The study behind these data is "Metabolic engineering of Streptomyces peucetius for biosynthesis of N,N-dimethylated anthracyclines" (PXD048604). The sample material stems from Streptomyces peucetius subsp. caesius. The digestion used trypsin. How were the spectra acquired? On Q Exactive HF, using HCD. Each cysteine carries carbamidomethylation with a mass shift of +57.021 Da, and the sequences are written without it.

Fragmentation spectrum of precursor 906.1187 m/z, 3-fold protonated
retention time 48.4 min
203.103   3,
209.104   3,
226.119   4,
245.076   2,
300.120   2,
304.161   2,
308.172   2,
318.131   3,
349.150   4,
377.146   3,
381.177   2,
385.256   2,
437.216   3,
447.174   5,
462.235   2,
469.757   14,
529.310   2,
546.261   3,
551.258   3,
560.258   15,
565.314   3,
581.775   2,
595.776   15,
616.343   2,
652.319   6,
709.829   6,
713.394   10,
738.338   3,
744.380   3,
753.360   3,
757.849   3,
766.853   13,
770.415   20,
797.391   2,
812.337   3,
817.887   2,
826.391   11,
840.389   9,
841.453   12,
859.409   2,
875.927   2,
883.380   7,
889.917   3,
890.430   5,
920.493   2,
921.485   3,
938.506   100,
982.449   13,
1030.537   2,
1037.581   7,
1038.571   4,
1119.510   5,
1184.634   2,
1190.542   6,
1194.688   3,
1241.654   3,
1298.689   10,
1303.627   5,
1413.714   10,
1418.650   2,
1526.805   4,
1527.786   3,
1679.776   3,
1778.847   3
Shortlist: {"TTDEIDHAVHALN(deam)GGFVPAGPSGSPLR": "very strong"}
Observed mass: 2715.334 Da; Order taken from the database: D6-H7, G23-S24, P25-R27
Assignments:
y3: 385.256
y5: 529.310
y6: 616.343
y7: 713.394
y8: 770.415
y9: 841.453
y10: 938.506
y10^2: 469.757
y11: 1037.581
y12: 1184.634
y13: 1241.654
y14: 1298.689
y15: 1413.714
y16: 1526.805
b2: 203.103
b3: 318.131
b4: 447.174
b5: 560.258
b7: 812.337
b8: 883.380
b9: 982.449
b10: 1119.510
b11: 1190.542
b11^2: 595.776
b12: 1303.627
b12^2: 652.319
b13: 1418.650
b13^2: 709.829
b14^2: 738.338
b15^2: 766.853
b16: 1679.776
b16^2: 840.389
b17: 1778.847
b17^2: 889.917
y10-H2O: 920.493
y10-NH3: 921.485
b3-H2O: 300.120
b10-H2O^2: 551.258
b15-H2O^2: 757.849
internal HA: 209.104
internal PAG: 226.119
internal DE: 245.076
internal HAV: 308.172
internal N(deam)GGF: 377.146
internal IDHA: 437.216